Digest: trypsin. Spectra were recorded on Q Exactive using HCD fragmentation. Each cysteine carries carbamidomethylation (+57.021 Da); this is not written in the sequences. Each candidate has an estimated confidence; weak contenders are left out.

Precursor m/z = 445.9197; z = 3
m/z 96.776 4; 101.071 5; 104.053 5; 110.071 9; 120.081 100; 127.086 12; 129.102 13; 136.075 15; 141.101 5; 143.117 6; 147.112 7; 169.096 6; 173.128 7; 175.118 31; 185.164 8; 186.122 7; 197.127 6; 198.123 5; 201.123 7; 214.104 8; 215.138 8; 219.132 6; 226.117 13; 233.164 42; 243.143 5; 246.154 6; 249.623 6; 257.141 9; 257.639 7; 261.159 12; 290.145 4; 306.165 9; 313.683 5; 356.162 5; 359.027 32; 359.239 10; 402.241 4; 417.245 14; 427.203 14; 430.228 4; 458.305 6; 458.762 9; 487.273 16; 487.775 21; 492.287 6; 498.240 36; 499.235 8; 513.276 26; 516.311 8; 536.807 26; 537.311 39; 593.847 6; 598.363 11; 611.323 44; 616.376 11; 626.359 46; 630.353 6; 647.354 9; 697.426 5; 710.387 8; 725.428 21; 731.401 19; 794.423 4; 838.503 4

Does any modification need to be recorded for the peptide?
None.

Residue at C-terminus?
Arginine (R)

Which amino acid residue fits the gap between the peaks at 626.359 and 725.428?
The difference is 99.069, which corresponds to valine (V), residue mass 99.068.

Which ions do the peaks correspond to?
175.118	y1 +R
290.145	y2 +D
427.203	y3 +H
214.104	y3++
498.240	y4 +A
249.623	y4++
611.323	y5 +L
306.165	y5++
710.387	y6 +V
513.276	b4
257.141	b4++
626.359	b5 +L
313.683	b5++
725.428	b6 +V
838.503	b7 +L
598.363	a5
101.071	imm. Q
110.071	imm. H

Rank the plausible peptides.
DRLQLVLAHDR [high]

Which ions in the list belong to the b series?
b4, b5, b6 and b7.

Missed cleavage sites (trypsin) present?
1, after R2.

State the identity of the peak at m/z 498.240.
The peak at m/z 498.240 is assigned to y4, which represents the last 4 residues (AHDR), charge 1+.

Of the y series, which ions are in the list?
y1, y2, y3, y4, y5 and y6.